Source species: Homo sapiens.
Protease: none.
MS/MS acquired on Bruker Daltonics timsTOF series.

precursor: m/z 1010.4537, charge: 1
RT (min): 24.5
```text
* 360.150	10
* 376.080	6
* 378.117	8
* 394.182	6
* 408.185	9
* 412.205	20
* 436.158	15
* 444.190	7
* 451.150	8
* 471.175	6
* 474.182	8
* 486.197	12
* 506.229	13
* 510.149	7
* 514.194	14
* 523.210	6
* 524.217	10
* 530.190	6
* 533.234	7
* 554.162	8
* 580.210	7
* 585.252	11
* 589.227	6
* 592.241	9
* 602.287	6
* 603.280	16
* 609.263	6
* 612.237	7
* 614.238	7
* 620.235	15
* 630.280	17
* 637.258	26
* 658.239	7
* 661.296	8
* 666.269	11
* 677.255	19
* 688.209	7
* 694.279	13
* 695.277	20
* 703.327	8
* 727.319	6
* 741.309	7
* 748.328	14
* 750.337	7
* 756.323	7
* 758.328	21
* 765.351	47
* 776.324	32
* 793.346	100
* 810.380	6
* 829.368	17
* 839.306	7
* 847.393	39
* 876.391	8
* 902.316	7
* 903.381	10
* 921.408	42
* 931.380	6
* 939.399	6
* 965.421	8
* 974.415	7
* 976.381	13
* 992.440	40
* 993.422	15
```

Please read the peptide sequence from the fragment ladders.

The neutral mass is 1009.446 Da for the 1+ precursor at m/z 1010.4537.

y ions read from the C-terminal end; the starting point is water plus a proton (19.018):
y(n) 603.280: +584.262 = residues left unassigned
y(n) 750.337: +147.057 = F
y(n) 847.393: +97.056 = P
Step from the final y ion to the whole peptide (MH+): 163.06 = Y

b ladder, read from the N-terminal end, beginning with a proton (1.007):
b(n) 408.185: +407.178 = residues left unassigned
b(n) 523.210: +115.025 = D
b(n) 637.258: +114.048 = N
b(n) 694.279: +57.021 = G
b(n) 793.346: +99.067 = V
b(n) 921.408: +128.062 = Q
Gap from the last b ion to MH+ - H2O: 71.04 = A

Calculated mass 1009.451 Da; matched peptide YPFDNGVQA.

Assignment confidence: almost certain
Annotated peaks: 603.280: y6 | 750.337: y7 | 847.393: y8 | 408.185: b3 | 523.210: b4 | 637.258: b5 | 694.279: b6 | 793.346: b7 | 921.408: b8 | 585.252: y6-H2O | 829.368: y8-H2O | 620.235: b5-NH3 | 677.255: b6-NH3 | 776.324: b7-NH3 | 903.381: b8-H2O | 609.263: a5 | 765.351: a7 | 992.440: parent-H2O | 993.422: parent-NH3 | 360.150: internal-PFD | 630.280: internal-PFDNGV